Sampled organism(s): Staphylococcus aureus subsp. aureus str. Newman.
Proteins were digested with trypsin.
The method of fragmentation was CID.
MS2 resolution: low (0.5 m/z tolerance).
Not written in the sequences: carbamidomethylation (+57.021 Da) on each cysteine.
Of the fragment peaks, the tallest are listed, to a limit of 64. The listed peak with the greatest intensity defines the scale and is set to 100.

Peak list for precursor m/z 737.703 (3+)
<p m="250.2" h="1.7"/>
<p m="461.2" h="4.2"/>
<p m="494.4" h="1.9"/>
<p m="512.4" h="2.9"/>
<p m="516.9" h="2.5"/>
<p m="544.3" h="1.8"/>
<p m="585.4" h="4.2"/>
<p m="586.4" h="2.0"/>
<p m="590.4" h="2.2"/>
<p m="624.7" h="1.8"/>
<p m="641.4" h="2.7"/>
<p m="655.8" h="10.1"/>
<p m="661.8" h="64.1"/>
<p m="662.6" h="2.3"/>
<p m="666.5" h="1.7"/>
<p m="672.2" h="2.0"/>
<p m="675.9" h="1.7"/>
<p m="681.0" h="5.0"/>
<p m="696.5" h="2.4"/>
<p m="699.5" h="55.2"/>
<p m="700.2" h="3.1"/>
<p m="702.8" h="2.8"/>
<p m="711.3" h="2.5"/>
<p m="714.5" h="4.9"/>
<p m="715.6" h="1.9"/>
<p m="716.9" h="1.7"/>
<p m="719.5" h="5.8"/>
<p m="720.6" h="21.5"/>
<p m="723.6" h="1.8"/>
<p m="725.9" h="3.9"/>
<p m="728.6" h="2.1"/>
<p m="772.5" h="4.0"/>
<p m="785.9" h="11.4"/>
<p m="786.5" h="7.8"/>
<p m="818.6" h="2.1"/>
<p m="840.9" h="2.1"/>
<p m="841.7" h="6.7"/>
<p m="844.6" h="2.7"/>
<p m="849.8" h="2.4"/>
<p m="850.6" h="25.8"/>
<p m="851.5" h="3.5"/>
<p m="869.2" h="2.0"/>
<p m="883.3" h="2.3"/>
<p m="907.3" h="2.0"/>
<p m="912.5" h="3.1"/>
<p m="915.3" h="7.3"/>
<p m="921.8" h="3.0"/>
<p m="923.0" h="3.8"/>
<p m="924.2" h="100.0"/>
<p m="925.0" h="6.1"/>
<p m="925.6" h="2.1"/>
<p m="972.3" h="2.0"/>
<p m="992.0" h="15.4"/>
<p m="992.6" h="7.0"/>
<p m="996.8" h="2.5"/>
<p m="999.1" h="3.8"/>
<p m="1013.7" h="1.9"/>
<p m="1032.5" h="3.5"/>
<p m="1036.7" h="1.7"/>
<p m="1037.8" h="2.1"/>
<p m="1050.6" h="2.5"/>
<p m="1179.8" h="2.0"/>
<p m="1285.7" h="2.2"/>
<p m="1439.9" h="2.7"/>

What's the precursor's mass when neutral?
Mass (neutral) 2210.087 Da, computed as (m/z − 1.00728) × 3.

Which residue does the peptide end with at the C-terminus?
Lysine (K)

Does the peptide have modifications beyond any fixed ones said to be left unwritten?
Yes, a heavy SILAC label on K3, a heavy SILAC label on K12 and a heavy SILAC label on K17.

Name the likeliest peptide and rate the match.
{"DIK[Label:13C(6)15N(2)]FEMPYEEAK[Label:13C(6)15N(2)]EWMLK[Label:13C(6)15N(2)]": "99%"}

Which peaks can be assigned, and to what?
585.4 = y(4); 714.5 = y(5); 1050.6 = y(8); 1179.8 = y(9); 590.4 = y(9)++; 1439.9 = y(11); 720.6 = y(11)++; 785.9 = y(12)++; 924.2 = y(14)++; 992.0 = y(15)++; 661.8 = y(15)+++; 699.5 = y(16)+++; 512.4 = b(4); 641.4 = b(5); 772.5 = b(6); 1032.5 = b(8); 907.3 = b(14)++; 696.5 = y(5)-H2O; 655.8 = y(15)-H2O+++; 850.6 = y(6) or y(13)++; 586.4 = y(4) isotope; 715.6 = y(5) isotope